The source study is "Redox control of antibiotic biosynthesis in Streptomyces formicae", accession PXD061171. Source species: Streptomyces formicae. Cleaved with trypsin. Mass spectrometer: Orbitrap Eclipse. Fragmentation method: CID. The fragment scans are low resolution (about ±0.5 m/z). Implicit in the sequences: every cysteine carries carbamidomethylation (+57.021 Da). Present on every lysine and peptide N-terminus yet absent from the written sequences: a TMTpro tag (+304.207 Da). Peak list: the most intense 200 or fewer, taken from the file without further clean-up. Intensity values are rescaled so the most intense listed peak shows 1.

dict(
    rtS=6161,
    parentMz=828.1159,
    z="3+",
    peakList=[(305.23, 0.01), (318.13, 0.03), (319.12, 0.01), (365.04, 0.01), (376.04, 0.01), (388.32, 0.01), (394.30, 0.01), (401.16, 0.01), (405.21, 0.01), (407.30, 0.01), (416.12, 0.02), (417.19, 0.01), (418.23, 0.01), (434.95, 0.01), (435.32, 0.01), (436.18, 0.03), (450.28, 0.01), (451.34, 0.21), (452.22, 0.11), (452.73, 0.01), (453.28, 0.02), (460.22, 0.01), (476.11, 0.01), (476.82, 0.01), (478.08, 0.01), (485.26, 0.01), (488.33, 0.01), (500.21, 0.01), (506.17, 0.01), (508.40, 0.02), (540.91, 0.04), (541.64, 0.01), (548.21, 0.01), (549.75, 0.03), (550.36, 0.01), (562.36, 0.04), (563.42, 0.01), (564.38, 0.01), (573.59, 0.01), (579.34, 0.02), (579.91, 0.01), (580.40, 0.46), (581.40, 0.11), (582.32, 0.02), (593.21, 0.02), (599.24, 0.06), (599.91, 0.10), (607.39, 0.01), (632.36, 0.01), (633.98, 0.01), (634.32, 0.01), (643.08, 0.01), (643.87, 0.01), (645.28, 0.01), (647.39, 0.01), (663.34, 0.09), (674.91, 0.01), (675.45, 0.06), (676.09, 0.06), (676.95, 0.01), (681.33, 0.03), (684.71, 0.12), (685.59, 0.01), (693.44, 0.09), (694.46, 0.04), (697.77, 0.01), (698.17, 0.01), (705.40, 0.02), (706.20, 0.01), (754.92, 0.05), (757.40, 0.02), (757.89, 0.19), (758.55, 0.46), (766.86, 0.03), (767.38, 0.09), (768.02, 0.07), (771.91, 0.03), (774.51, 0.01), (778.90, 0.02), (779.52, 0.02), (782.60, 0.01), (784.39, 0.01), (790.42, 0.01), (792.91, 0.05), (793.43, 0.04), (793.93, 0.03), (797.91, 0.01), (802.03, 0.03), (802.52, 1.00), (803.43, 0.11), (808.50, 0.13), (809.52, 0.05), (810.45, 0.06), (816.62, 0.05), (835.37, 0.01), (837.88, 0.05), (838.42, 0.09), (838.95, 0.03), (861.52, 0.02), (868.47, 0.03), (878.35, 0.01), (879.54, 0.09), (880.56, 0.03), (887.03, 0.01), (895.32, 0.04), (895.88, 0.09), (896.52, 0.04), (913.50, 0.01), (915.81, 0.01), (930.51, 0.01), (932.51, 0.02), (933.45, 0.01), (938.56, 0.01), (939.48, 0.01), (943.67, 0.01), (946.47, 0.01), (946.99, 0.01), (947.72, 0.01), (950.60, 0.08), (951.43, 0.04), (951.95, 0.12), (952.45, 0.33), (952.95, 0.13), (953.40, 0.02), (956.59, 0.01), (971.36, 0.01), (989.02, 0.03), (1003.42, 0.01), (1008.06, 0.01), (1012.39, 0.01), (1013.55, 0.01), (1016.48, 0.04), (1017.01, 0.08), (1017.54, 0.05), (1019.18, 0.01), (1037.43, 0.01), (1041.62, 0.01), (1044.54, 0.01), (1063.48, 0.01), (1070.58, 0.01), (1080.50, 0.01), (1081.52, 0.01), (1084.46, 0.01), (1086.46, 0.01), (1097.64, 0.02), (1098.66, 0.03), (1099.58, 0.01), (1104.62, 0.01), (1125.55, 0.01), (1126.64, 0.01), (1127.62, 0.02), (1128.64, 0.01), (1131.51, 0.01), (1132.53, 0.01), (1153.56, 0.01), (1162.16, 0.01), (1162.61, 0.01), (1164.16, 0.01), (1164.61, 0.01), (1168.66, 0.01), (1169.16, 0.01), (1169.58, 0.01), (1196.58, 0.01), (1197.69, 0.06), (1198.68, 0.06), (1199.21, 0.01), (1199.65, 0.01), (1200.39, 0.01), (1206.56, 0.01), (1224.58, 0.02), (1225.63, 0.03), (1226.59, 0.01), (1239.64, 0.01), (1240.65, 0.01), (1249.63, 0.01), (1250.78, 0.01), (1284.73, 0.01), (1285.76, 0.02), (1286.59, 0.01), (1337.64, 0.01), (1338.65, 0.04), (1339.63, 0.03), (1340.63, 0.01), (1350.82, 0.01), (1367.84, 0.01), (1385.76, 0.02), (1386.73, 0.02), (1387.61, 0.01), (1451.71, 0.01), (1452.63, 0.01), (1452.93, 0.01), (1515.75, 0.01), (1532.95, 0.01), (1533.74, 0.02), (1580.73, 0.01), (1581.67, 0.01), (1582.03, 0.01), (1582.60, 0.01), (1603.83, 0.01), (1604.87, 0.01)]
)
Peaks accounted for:
- 451.34: y1
- 562.36: y2-H2O
- 563.42: y2-H2O M+1
- 580.40: y2
- 581.40: y2 M+1
- 599.91: y8 2+
- 675.45: y3-H2O
- 684.71: b10-H2O 2+ or y10-NH3 2+
- 693.44: y3
- 694.46: y3 M+1
- 757.89: y11 2+ or b11-H2O 2+
- 767.38: b11 2+
- 793.43: b12-H2O 2+
- 802.52: b12 2+
- 808.50: y4
- 809.52: y4 M+1
- 838.42: b13 2+
- 868.47: b5
- 879.54: y5
- 895.88: b14 2+
- 950.60: y6
- 951.43: y6 M+1
- 952.45: b15 2+
- 1098.66: b7
- 1099.58: b7 M+1
- 1197.69: b8
- 1198.68: y8
- 1385.76: b10
- 1386.73: b10 M+1
Candidates, best first:
1. FPGVYTEVSTFAADIEK (0.99)
Precursor error: -1.2 ppm
Matched intensity: 52%
Source protein: Trypsin-like protease (KY5_1984c, A0A291Q5W9)
Stretches of unproven order: F1-Y5, T6-E7